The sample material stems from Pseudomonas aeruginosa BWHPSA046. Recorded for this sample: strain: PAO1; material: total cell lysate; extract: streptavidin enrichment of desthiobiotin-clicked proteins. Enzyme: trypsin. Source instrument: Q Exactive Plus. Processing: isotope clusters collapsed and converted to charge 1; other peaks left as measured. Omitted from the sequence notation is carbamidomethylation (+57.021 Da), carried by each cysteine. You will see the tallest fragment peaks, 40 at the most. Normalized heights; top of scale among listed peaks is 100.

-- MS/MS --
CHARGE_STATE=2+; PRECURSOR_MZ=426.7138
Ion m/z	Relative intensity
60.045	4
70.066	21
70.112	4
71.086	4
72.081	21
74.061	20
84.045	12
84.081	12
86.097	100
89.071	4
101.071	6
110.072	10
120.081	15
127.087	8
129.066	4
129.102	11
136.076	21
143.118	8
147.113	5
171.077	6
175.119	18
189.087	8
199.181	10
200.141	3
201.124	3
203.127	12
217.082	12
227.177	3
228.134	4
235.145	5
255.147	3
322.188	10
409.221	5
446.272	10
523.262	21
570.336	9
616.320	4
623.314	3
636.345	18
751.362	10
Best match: ESLNFSR - 35%; alternatively TDINAYR - 25%
The fragments do not clearly separate these candidates.
Measured neutral mass: 851.413 Da
Ions assigned (top candidate): 175.119: y1, 409.221: y3, 523.262: y4, 636.345: y5, 217.082: b2, 189.087: a2, 200.141: int. LN-CO, 201.124: int. SL, 228.134: int. LN, 60.045: imm S, 84.045: imm E-H2O, 86.097: imm L/I, 120.081: imm F